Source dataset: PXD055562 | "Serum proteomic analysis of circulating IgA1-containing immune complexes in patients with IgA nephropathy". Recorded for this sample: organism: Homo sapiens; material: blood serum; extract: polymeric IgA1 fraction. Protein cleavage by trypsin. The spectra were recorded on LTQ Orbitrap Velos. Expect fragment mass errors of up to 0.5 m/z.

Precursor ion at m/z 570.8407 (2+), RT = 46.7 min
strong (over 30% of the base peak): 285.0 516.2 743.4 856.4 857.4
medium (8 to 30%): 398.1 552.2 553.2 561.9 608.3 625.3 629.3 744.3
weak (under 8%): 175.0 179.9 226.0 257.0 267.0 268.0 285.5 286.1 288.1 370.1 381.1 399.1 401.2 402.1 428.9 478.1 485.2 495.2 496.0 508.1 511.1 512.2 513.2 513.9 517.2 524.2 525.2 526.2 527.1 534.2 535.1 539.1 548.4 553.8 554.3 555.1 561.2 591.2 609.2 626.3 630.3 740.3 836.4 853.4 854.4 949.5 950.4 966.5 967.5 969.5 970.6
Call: NGLLNIDLLR
Confidence: confident
Alternative assignments: n/a
PTMs: none
Error: +0.5 ppm
Ions assigned:
| m/z | ion |
|---|---|
| 175.0 | y1 |
| 257.0 | a3 |
| 267.0 | b3-H2O |
| 268.0 | b3-NH3 |
| 285.0 | b3 |
| 288.1 | y2 |
| 370.1 | a4 |
| 381.1 | b4-NH3 |
| 398.1 | b4 |
| 399.1 | b4 isotope |
| 401.2 | y3 |
| 402.1 | y3 isotope |
| 485.2 | y8^2 |
| 495.2 | b5-NH3 |
| 496.0 | b5-NH3 isotope |
| 512.2 | b5 |
| 513.2 | b5 isotope |
| 516.2 | y4 |
| 517.2 | y4 isotope |
| 561.9 | precursor-H2O^2 |
| 608.3 | b6-NH3 |
| 609.2 | b6-NH3 isotope |
| 625.3 | b6 |
| 626.3 | b6 isotope |
| 629.3 | y5 |
| 630.3 | y5 isotope |
| 740.3 | b7 |
| 743.4 | y6 |
| 744.3 | y6 isotope |
| 836.4 | b8-NH3 |
| 853.4 | b8 |
| 854.4 | b8 isotope |
| 856.4 | y7 |
| 857.4 | y7 isotope |
| 949.5 | b9-NH3 |
| 950.4 | b9-NH3 isotope |
| 966.5 | b9 |
| 967.5 | b9 isotope |
| 969.5 | y8 |
| 970.6 | y8 isotope |